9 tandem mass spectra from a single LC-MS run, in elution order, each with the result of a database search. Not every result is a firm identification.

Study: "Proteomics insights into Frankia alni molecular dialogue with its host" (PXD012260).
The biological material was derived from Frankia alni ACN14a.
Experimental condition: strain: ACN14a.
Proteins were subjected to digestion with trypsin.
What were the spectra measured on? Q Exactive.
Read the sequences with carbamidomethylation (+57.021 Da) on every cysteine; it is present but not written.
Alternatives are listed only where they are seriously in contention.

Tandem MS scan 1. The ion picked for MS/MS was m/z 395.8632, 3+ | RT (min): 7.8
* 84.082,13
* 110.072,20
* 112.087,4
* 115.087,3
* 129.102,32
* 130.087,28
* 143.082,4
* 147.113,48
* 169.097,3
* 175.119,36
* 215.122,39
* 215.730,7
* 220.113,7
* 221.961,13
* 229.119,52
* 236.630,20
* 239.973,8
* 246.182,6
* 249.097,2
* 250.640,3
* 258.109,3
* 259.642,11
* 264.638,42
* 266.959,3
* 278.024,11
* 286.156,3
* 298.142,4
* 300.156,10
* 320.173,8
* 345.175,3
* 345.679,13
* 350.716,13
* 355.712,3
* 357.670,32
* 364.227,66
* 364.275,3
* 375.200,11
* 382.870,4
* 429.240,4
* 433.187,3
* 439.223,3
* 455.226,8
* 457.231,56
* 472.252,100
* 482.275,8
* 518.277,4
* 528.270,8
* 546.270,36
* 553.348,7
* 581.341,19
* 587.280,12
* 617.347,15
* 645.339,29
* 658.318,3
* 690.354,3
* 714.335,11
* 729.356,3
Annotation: imm(H) 110.072; imm(R-NH3) 112.087; AA-CO internal 115.087; AA internal 143.082; PA internal 169.097; y1+ 175.119; b3-H2O++ 220.113; b3++ 229.119; y4++ 236.630; AAD internal 258.109; b4++ 264.638; PAE internal 298.142; b5++ 300.156; b2+ 320.173; b6++ 357.670; y3+ 375.200; a3+ 429.240; b3-H2O+ 439.223; y4-NH3+ 455.226; b3+ 457.231; y4+ 472.252; b4+ 528.270; y5+ 587.280; y6+ 658.318; b6+ 714.335; y7+ 729.356
Putative IDs:
  RYHAADPAER, 0.99

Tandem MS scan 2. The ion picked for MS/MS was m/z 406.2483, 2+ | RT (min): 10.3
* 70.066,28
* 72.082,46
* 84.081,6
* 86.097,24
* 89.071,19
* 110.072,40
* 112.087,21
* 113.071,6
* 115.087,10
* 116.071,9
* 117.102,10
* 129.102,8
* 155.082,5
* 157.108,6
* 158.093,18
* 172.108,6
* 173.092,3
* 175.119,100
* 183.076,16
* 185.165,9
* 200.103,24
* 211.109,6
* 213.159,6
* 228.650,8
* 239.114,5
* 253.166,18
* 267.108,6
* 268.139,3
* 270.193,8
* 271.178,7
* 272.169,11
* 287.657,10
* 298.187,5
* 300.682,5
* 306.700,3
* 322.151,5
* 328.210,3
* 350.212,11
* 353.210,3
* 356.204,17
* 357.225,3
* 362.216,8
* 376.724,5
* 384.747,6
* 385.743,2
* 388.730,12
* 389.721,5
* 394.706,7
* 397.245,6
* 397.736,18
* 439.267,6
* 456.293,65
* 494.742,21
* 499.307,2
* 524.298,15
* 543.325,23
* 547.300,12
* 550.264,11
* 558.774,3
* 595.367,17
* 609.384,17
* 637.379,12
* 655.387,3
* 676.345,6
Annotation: imm(P) 70.066; imm(L/I) 86.097; imm(R-NH3) 112.087; y1-H2O+ 157.108; y1-NH3+ 158.093; a2+ 172.108; y1+ 175.119; b2-NH3+ 183.076; b2+ 200.103; y4++ 228.650; y2-H2O+ 270.193; y2-NH3+ 271.178; y5-NH3++ 298.187; y5++ 306.700; a3+ 328.210; b3+ 356.204; y6-NH3++ 362.216; precursor-H2O++ 397.245; precursor-NH3++ 397.736; y4-NH3+ 439.267; y4+ 456.293; b5+ 524.298; y5-NH3+ 595.367; a6+ 609.384; b6+ 637.379
Putative IDs:
  AQRPALR, 0.90

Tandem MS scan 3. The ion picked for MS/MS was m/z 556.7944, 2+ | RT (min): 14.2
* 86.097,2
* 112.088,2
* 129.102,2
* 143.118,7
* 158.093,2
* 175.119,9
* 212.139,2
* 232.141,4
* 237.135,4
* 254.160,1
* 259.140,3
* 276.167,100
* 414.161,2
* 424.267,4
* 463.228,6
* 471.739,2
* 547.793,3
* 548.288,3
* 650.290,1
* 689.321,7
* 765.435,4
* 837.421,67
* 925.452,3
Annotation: imm(L/I) 86.097; imm(R-NH3) 112.088; a2+ 143.118; y1-NH3+ 158.093; y1+ 175.119; PR internal 254.160; y2-NH3+ 259.140; y2+ 276.167; PSGGD internal 414.161; b4+ 424.267; y9-NH3++ 463.228; y9++ 471.739; precursor-H2O++ 547.793; y7+ 689.321; b9+ 837.421; y9-NH3+ 925.452
Putative IDs:
  GLPRPSGGDTR, 0.90

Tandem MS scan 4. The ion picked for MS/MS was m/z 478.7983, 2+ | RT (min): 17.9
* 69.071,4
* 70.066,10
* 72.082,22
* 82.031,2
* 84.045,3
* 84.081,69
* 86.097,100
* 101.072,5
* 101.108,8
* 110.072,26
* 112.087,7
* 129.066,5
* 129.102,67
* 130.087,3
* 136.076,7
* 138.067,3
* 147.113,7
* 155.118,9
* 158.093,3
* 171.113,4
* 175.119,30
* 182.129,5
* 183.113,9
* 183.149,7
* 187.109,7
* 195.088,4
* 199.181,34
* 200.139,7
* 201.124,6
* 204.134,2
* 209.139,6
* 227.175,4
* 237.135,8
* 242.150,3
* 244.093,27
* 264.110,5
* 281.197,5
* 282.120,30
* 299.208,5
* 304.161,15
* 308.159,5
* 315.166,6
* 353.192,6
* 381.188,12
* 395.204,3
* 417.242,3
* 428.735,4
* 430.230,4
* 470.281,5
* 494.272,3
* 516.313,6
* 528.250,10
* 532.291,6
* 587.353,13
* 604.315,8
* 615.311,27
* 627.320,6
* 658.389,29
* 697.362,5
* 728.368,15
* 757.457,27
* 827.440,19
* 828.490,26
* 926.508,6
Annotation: imm(V) 72.082; imm(E-H2O) 84.045; imm(K-NH3) 84.081; imm(L/I) 86.097; a1+ 101.108; imm(R-NH3) 112.087; y1-NH3+ 158.093; y1+ 175.119; b2-H2O+ 182.129; b2-NH3+ 183.113; b2+ 200.139; AVA internal 242.150; b3-H2O+ 281.197; b3+ 299.208; y2+ 304.161; y3+ 417.242; precursor-NH3++ 470.281; y4+ 516.313; y5+ 587.353; y6+ 658.389; y7+ 757.457; y8+ 828.490
Putative IDs:
  KAVAAVIER, 0.99
Looks chimeric with: IISGHVVTVSHER (3+), giving b2+ 227.175; y4+ 528.250; y5+ 627.320; y6+ 728.368; y7+ 827.440; y8+ 926.508

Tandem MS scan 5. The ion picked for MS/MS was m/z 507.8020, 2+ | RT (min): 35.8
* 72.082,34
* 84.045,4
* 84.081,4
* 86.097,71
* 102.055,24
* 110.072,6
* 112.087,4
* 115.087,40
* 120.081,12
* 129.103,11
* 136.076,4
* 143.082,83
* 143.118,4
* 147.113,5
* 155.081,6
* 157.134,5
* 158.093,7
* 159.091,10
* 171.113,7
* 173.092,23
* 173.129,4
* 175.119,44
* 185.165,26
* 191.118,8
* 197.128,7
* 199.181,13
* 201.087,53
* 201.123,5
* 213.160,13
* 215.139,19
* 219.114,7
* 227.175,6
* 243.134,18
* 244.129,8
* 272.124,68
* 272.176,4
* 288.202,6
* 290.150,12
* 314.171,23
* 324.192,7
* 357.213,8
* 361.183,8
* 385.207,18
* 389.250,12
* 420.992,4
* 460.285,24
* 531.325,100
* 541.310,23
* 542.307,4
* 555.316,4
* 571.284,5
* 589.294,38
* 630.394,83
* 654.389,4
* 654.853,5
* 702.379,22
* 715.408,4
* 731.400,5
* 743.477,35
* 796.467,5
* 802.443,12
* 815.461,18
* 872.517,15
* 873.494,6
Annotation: imm(V) 72.082; imm(E-H2O) 84.045; imm(L/I) 86.097; imm(E) 102.055; imm(R-NH3) 112.087; a2+ 115.087; b2+ 143.082; VA-CO internal 143.118; AT-H2O internal 155.081; y1-NH3+ 158.093; VA internal 171.113; AT internal 173.092; y1+ 175.119; LV-CO internal 185.165; TI-H2O internal 197.128; LV internal 213.160; TI internal 215.139; EL internal 243.134; a3+ 244.129; b3+ 272.124; y2+ 288.202; a4+ 357.213; b4+ 385.207; y3+ 389.250; y4+ 460.285; y5+ 531.325; b6+ 555.316; y6+ 630.394; y7+ 743.477; y8+ 872.517
Putative IDs:
  AAELVAATIR, 0.99
Looks chimeric with: AELIEVADR (2+), giving b2+ 201.087; b3+ 314.171; y3+ 361.183; y5+ 589.294; y6+ 702.379; y7+ 815.461

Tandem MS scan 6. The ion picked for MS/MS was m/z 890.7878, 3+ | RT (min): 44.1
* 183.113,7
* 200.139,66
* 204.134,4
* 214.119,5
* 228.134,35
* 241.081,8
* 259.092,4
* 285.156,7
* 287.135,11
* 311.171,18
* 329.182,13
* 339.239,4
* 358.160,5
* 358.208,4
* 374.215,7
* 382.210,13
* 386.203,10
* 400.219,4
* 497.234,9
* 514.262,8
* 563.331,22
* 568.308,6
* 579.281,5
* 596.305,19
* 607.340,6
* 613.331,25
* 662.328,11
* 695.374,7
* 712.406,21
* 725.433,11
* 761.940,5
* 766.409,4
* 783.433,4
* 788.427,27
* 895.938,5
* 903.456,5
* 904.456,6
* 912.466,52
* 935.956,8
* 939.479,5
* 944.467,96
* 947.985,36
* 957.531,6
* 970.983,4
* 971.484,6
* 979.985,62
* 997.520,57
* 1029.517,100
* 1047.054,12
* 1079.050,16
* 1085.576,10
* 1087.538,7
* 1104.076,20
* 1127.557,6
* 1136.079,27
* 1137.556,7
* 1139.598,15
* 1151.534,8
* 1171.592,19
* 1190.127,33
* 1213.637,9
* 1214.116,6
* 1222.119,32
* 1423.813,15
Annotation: a2+ 200.139; NV internal 214.119; b2+ 228.134; ANV internal 285.156; TAN internal 287.135; b3-H2O+ 311.171; b3+ 329.182; y3+ 374.215; b4-H2O+ 382.210; y7-NH3++ 386.203; b4+ 400.219; b5-NH3+ 497.234; b5+ 514.262; b6-NH3+ 596.305; b6+ 613.331; b7-NH3+ 695.374; b7+ 712.406; b8-NH3+ 766.409; b8+ 783.433; y7+ 788.427; y16++ 895.938; y8+ 903.456; y8+ isotope 904.456; y17-CH4SO++ 912.466; y17-NH3++ 935.956; y17++ 944.467; y18-CH4SO++ 947.985; y18-H2O++ 970.983; y18-H2O++ isotope 971.484; y18++ 979.985; y19-CH4SO++ 997.520; y19++ 1029.517; y20-CH4SO++ 1047.054; y20++ 1079.050; y10-CH4SO+ 1087.538; y21-CH4SO++ 1104.076; y21-NH3++ 1127.557; y21++ 1136.079; y22-CH4SO++ 1139.598; y10+ 1151.534; y22++ 1171.592; y23++ 1222.119
Putative IDs:
  NITANVVAPGPIRTDM(ox)TDALTEAQR, 0.99

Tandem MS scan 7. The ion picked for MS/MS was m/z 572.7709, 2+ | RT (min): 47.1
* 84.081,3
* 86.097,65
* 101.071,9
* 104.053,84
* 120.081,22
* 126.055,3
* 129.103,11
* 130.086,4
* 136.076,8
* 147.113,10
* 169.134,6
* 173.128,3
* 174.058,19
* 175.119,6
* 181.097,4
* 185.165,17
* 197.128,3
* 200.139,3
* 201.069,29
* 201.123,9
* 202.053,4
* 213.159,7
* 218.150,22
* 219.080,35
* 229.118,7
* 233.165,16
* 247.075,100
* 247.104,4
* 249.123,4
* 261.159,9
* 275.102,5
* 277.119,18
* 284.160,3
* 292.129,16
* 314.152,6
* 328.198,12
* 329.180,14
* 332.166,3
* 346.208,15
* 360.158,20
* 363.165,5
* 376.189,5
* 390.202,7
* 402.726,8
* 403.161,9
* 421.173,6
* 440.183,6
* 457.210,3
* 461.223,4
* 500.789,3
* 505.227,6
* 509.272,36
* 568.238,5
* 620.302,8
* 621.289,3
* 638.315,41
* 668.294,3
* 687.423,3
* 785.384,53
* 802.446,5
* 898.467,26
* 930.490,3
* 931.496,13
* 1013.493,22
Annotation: imm(L/I) 86.097; imm(M) 104.053; y1+ 175.119; a2+ 219.080; b2+ 247.075; a3+ 332.166; b3+ 360.158; y7+ 785.384; y8+ 898.467
Putative IDs:
  (ac)-M(ox)GLTPAEDPR, 0.70

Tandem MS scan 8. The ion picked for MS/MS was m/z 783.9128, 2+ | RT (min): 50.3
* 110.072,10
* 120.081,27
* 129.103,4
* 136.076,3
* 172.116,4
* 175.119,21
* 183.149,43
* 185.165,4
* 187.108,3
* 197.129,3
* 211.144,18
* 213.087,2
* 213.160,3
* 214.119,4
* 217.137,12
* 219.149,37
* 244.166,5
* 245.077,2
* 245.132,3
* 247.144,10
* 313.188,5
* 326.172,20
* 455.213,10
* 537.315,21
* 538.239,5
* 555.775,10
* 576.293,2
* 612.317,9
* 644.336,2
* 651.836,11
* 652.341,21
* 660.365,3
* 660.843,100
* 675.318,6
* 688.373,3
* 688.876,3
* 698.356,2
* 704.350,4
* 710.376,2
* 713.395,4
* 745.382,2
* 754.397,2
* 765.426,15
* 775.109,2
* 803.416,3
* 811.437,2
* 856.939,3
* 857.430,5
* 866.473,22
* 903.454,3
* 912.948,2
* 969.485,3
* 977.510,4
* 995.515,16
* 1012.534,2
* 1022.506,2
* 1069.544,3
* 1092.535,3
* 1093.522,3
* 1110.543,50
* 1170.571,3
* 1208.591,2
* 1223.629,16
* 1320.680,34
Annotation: imm(F) 120.081; y1+ 175.119; PL-CO internal 183.149; VP internal 197.129; PL internal 211.144; a2+ 219.149; DE internal 245.077; b2+ 247.144; PLD internal 326.172; PLDE internal 455.213; y4+ 537.315; y9++ 555.775; y10++ 612.317; y11-H2O++ 651.836; y5+ 652.341; y11++ 660.843; y12++ 710.376; y6+ 765.426; y7+ 866.473; y8-H2O+ 977.510; y8+ 995.515; y9-H2O+ 1092.535; y9-NH3+ 1093.522; y9+ 1110.543; y10+ 1223.629; y11+ 1320.680
Putative IDs:
  FVPLDETIDSFKR, 0.99

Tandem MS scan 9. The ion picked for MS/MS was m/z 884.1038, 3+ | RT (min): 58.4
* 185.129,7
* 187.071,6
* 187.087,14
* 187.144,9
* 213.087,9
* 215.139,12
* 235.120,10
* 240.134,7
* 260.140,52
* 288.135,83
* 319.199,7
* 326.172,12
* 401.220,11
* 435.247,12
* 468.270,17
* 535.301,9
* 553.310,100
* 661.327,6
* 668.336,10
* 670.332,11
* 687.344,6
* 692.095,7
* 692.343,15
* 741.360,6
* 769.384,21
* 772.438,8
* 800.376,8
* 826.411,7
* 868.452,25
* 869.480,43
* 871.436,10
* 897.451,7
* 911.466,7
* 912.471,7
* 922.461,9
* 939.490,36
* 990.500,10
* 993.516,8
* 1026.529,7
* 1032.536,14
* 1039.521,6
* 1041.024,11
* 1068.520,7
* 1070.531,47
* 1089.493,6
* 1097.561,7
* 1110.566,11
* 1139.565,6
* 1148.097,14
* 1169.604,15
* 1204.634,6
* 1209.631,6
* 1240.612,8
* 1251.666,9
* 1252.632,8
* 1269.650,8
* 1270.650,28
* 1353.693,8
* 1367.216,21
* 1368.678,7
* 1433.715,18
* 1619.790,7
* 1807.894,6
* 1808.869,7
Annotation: IT-CO internal 187.144; DP internal 213.087; IT internal 215.139; PH internal 235.120; a2+ 260.140; b2+ 288.135; y3+ 319.199; b3+ 401.220; y5-H2O+ 535.301; y5+ 553.310; y6+ 668.336; b6+ 687.344; y7+ 769.384; b8-NH3+ 826.411; y8+ 868.452; y9-NH3+ 922.461; y9+ 939.490; y10+ 1070.531; y11+ 1169.604; y12-H2O+ 1252.632; y12+ 1270.650; y13+ 1433.715; y14+ 1619.790
Putative IDs:
  TWITNAGVSTWYTVMAVTDPHATK, 0.99